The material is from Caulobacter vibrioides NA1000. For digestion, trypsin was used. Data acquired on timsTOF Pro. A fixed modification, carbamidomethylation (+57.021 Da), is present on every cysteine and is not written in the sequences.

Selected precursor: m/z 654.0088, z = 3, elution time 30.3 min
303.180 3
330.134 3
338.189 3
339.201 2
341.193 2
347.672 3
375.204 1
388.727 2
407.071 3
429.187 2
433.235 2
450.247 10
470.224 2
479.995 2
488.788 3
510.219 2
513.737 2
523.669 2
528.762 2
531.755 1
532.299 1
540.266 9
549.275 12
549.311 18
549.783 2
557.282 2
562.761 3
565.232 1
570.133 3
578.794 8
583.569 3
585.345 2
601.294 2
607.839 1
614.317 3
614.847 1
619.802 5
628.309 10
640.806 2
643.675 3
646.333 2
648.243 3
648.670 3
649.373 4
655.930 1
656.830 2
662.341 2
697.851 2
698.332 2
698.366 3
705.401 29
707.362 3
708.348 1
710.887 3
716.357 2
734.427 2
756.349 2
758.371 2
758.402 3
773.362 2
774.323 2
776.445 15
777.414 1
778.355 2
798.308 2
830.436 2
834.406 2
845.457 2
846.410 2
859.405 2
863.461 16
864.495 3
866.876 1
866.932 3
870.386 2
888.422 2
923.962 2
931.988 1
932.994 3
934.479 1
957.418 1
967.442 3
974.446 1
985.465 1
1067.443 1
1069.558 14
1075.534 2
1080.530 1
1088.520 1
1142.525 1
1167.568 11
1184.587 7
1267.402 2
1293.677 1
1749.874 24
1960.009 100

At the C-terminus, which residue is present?
R, that is, arginine.

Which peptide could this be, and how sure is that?
1. PLEAEKSDNLSAGVVFQR, probability 99%

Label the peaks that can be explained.
1960.01: precursor; 705.40: y6; 1749.87: y16; 549.31: y4; 863.46: y8; 776.45: y7; 549.28: b10^2; 1167.57: b11-NH3; 628.31: b12^2; 450.25: y3; 540.27: b5; 1184.59: b11; 619.80: b12-NH3^2; 488.79: y9^2; 967.44: b9-NH3; 303.18: y2; 710.89: y13^2; 866.93: y16-NH3^2; 388.73: y7^2; 656.83: b13^2; 697.85: b14-NH3^2; 845.46: y8-H2O; 1080.53: b10-NH3; 931.99: y17^2; 375.20: int(VFQ)

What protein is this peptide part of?
TonB-dependent outer membrane receptor (CCNA_01738, A0A0H3C848), residues 558 to 575.

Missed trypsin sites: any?
The count is 1, after K6.